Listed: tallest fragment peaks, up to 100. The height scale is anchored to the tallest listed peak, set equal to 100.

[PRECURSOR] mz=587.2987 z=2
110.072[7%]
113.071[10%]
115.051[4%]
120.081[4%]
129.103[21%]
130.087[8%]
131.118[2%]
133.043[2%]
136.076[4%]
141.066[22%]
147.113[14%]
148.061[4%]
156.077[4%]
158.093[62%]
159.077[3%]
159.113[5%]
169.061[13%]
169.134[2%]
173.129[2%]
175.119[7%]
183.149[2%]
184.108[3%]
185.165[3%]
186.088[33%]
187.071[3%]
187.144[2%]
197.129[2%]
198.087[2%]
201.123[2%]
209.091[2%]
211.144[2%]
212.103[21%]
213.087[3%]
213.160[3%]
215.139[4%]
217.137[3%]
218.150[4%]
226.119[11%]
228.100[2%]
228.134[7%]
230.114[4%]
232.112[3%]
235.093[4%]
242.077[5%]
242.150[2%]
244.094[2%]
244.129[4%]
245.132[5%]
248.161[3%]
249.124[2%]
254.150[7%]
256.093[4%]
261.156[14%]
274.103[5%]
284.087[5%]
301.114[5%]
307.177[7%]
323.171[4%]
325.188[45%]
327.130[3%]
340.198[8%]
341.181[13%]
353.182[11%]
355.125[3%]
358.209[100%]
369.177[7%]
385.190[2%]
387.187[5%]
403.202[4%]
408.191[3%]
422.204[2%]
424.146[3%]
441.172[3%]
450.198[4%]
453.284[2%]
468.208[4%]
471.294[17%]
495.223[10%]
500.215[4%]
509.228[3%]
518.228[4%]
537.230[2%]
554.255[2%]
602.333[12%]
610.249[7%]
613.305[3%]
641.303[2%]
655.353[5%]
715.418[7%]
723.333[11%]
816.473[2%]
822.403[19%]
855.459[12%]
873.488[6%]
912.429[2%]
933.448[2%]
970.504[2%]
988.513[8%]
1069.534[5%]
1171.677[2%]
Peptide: NADGTIMLPNK - 0.99
Modified residues: none; Monoisotopic mass: 1172.5860 Da; Share of listed intensity explained: 65%; Precursor neutral mass: 1172.583 Da; Order not shown by the fragments: N1-A2
Fragment matches: y1 +K at 147.113 | y2 +N at 261.156 | y3 +P at 358.209 | y4 +L at 471.294 | y5 +M at 602.333 | y6 +I at 715.418 | y7 +T at 816.473 | y8 +G at 873.488 | y9 +D at 988.513 | b2 +NA at 186.088 | b3 +D at 301.114 | y1-H2O at 129.103 | y1-NH3 at 130.087 | y2-NH3 at 244.129 | y3-H2O at 340.198 | y3-NH3 at 341.181 | y4-H2O at 453.284 | y9-H2O at 970.504 | b2-NH3 at 169.061 | b3-NH3 at 284.087 | b5-H2O at 441.172 | b6-H2O at 554.255 | a2 at 158.093 | int GT-H2O at 141.066 | int GT at 159.077 | int LP-CO at 183.149 | int PN-CO at 184.108 | int AD at 187.071 | int TI-CO at 187.144 | int TI-H2O at 197.129 | int LP at 211.144 | int PN at 212.103 | int TI at 215.139 | int IM-CO at 217.137 | int ADG at 244.094 | int IM at 245.132 | int DGT-H2O at 256.093 | int DGT at 274.103 | int LPN at 325.188 | int DGTI at 387.187 | int GTIM at 403.202

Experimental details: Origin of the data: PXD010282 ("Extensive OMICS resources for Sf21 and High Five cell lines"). The study's record names Spodoptera frugiperda and Trichoplusia ni. The sample: strain: Sf21; material: cells; extract: tryptic peptides, high pH reversed-phase prefractionated; method: MaxQuant Andromeda peak list, HCD FTMS. The protein sample was treated with trypsin for digestion. Peaks come from MaxQuant's processed lists, in which most multiply charged fragments are given as 1+.